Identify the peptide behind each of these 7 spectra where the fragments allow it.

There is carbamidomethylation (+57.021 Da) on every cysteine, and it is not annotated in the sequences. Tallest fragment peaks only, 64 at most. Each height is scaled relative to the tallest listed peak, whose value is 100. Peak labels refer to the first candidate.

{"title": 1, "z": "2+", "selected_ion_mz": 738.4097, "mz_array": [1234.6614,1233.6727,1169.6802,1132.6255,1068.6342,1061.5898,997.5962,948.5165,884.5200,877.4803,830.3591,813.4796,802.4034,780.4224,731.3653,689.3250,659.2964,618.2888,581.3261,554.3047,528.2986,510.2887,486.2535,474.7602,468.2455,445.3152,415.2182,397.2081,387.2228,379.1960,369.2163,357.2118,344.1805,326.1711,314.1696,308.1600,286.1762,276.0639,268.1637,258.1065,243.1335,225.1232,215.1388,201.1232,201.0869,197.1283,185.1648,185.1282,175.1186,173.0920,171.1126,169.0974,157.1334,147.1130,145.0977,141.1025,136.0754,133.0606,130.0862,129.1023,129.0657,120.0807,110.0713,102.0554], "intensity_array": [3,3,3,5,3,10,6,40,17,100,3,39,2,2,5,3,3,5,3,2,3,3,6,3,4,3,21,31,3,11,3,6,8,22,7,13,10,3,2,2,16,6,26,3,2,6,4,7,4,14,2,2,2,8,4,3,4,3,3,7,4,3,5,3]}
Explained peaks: none
Candidate: unknown
Observed mass: 1474.805 Da

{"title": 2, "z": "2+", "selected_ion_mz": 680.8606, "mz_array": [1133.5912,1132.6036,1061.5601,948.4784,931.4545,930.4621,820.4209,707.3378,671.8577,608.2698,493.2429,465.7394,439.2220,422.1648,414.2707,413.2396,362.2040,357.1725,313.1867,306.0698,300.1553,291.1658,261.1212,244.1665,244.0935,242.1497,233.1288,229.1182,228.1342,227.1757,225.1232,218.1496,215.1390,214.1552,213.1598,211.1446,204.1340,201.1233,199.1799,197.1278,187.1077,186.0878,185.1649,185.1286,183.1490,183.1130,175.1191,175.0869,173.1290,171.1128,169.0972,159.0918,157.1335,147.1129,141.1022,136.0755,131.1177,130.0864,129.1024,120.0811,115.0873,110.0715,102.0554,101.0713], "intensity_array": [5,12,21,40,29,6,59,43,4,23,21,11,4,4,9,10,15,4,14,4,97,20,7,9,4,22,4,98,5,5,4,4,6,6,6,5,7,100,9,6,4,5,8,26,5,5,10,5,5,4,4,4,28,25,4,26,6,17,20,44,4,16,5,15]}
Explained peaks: none
Candidate: not identified
Observed mass: 1359.707 Da

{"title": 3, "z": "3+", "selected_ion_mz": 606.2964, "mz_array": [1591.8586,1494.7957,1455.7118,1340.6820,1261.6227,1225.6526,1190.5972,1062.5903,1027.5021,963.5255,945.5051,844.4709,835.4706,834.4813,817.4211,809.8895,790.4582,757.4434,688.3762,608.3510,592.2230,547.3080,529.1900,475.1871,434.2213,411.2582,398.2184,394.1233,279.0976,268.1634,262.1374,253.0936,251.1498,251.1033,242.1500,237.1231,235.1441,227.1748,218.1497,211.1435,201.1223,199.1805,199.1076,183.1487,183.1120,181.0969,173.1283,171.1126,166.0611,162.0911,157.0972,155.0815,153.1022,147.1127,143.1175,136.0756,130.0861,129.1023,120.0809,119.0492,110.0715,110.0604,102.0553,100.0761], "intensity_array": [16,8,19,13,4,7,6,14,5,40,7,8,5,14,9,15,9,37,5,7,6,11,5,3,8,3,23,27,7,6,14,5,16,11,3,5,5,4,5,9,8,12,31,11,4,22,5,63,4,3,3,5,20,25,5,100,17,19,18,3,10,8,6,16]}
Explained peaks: none
Candidate: none found
Observed mass: 1815.867 Da

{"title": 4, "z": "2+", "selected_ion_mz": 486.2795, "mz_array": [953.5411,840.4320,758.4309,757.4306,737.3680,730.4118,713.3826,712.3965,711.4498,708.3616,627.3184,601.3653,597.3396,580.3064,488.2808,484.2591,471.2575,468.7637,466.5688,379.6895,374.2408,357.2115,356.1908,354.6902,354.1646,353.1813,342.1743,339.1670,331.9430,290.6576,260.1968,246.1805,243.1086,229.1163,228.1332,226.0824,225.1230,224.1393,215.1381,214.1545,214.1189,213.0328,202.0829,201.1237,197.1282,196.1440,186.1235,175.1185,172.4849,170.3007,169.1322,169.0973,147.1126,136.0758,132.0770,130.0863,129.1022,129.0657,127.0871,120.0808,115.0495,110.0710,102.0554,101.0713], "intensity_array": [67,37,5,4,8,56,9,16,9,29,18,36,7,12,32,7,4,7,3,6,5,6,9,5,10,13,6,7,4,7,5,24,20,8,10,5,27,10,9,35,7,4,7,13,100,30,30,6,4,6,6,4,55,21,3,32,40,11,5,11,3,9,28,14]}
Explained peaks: {"147.11": "y_1", "260.20": "y_2", "228.13": "b_2", "356.19": "b_3", "484.26": "b_4", "597.34": "b_5", "129.10": "y_1-H2O", "130.09": "y_1-NH3", "357.21": "y_3-H2O", "339.17": "b_3-NH3", "580.31": "b_5-NH3", "101.07": "a_1"}
Candidate: QVQQLDIK - 80% / none of these - 20%
Observed mass: 970.544 Da

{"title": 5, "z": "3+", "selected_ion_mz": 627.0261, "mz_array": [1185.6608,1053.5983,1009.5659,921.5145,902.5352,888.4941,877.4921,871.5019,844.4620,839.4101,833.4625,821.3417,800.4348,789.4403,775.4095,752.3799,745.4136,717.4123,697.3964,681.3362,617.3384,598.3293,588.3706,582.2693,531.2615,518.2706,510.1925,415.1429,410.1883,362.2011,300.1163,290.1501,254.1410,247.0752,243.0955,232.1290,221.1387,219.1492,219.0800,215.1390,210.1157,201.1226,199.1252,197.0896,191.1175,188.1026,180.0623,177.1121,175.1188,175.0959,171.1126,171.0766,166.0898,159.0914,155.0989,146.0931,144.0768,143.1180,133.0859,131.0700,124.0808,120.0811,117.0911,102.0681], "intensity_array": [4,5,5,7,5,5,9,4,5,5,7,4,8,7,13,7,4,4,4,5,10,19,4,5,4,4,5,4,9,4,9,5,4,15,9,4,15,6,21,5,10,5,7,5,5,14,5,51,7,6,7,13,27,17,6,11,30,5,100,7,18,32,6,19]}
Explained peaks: none
Candidate: unknown
Observed mass: 1878.056 Da

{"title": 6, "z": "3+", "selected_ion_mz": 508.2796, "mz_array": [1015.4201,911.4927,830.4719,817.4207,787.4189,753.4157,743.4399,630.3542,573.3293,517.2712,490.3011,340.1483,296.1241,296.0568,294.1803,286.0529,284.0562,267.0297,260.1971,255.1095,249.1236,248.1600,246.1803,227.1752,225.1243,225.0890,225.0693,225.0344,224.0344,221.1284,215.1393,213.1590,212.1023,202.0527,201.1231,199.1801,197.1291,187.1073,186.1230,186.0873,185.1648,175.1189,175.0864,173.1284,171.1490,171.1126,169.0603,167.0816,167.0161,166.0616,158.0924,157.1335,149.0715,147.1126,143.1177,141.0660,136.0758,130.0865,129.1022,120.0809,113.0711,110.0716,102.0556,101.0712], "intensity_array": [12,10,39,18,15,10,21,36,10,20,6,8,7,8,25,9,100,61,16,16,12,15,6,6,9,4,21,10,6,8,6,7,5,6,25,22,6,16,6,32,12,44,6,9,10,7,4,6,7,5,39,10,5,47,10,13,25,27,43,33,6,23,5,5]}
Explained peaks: none
Candidate: unknown
Observed mass: 1521.817 Da

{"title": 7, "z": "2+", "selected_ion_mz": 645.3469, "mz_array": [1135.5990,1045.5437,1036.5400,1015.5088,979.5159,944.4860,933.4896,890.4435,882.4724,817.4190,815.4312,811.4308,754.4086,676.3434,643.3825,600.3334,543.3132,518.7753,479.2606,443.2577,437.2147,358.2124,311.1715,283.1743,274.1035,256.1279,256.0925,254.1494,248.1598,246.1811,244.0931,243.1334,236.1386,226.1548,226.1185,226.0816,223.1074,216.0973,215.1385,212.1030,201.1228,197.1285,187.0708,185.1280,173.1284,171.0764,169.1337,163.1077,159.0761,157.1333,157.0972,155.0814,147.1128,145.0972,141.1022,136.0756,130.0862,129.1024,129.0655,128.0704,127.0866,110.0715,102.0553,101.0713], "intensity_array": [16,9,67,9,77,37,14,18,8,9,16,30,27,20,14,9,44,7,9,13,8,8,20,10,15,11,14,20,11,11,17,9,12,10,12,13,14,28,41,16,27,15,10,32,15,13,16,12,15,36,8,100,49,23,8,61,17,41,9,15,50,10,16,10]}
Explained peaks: none
Candidate: unassigned
Observed mass: 1288.679 Da

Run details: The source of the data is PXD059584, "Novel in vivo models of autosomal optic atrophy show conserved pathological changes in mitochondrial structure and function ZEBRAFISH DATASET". The sample originates from Danio rerio. Enzyme: trypsin. Measurements were performed with Q Exactive as the instrument. Fragment peaks have been charge-reduced to 1+ wherever their charge could be determined.